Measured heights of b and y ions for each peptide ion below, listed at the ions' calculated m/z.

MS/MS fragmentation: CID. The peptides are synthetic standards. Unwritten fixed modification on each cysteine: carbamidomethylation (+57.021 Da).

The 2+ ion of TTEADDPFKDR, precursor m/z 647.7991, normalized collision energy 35
{1120.4794, 140} b10+
{1092.4956, 200} y9+
{1005.4524, 10} b9+
{963.4531, 230} y8+
{892.4159, 240} y7+
{877.3574, 10} b8+
{777.3890, 290} y6+
{662.3621, 1000} y5+
{633.2362, 210} b6+
{597.2753, 240} y10++
{565.3093, 30} y4+
{546.7515, 450} y9++
{518.2093, 80} b5+
{482.2302, 160} y8++
{446.7116, 30} y7++
{418.2408, 40} y3+
{403.1823, 40} b4+
{389.1981, 50} y6++
{332.1452, 100} b3+
{290.1459, 50} y2+
{203.1026, 30} b2+

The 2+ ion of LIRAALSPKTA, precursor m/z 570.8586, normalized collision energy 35
{950.6146, 260} b9+
{914.5418, 40} y9+
{822.5196, 30} b8+
{758.4407, 20} y8+
{725.4669, 730} b7+
{687.4036, 30} y7+
{638.4348, 210} b6+
{616.3665, 20} y6+
{526.3348, 1000} b10++
{525.3508, 160} b5+
{514.3166, 100} y10++
{503.2824, 140} y5+
{475.8109, 160} b9++
{457.7745, 100} y9++
{454.3136, 60} b4+
{416.2504, 140} y4+
{411.7634, 100} b8++
{383.2765, 60} b3+
{344.2054, 20} y7++
{319.1976, 20} y3+
{308.6869, 10} y6++
{227.1754, 40} b2+
{191.1026, 40} y2+

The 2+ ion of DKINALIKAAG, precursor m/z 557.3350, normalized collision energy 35
{967.5935, 70} b9+
{896.5564, 270} b8+
{870.5407, 660} y9+
{768.4614, 810} b7+
{757.4567, 860} y8+
{655.3774, 270} b6+
{643.4138, 250} y7+
{572.3766, 260} y6+
{542.2933, 190} b5+
{519.8190, 1000} b10++
{499.8215, 600} y10++
{484.3004, 610} b9++
{471.2562, 100} b4+
{459.2926, 360} y5+
{448.7818, 40} b8++
{435.7740, 20} y9++
{384.7343, 70} b7++
{357.2133, 380} b3+
{346.2085, 480} y4+
{328.1923, 20} b6++
{322.2105, 40} y7++
{286.6920, 20} y6++
{271.6503, 140} b5++
{244.1292, 240} b2+
{218.1135, 60} y3+

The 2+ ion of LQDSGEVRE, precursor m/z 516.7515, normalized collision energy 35
{919.4116, 20} y8+
{885.4424, 20} b8+
{791.3530, 1000} y7+
{729.3414, 20} b7+
{676.3260, 190} y6+
{630.2729, 30} b6+
{589.2940, 110} y5+
{532.2725, 30} y4+
{501.2303, 20} b5+
{460.2094, 100} y8++
{444.2089, 40} b4+
{443.2249, 110} b8++
{403.2299, 110} y3+
{357.1768, 110} b3+
{304.1616, 80} y2+
{242.1499, 300} b2+